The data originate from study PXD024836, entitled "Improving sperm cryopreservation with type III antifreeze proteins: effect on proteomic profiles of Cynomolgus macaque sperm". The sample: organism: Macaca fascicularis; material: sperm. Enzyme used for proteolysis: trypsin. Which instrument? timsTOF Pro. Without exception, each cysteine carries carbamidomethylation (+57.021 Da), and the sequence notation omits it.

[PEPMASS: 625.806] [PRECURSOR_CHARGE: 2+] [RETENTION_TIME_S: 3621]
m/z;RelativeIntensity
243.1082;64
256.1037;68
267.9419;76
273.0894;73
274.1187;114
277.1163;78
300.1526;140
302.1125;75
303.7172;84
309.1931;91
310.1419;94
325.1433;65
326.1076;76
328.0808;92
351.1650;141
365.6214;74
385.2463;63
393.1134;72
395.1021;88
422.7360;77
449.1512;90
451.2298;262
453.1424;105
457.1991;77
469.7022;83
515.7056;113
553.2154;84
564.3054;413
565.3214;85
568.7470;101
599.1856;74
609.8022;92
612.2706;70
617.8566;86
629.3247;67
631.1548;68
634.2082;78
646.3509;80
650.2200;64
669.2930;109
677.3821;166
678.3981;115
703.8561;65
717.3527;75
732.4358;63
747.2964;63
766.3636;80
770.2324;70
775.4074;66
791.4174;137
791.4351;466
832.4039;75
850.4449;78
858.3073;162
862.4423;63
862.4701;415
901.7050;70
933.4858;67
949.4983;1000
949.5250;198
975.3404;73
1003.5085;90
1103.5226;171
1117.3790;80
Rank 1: DWSANLLFER, probability 99%
Calculated mass: 1249.6091 Da | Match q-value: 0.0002 | Order not fixed by the main ion series: D1-W2, F8-R10
Assignments:
- y(3), 451.2298
- y(4), 564.3054
- y(5), 677.3821
- y(6), 791.4351
- y(7), 862.4701
- y(8), 949.4983
- b(2), 302.1125
- y(7)-H2O++, 422.7360
- b(6)-H2O, 669.2930
- a(2), 274.1187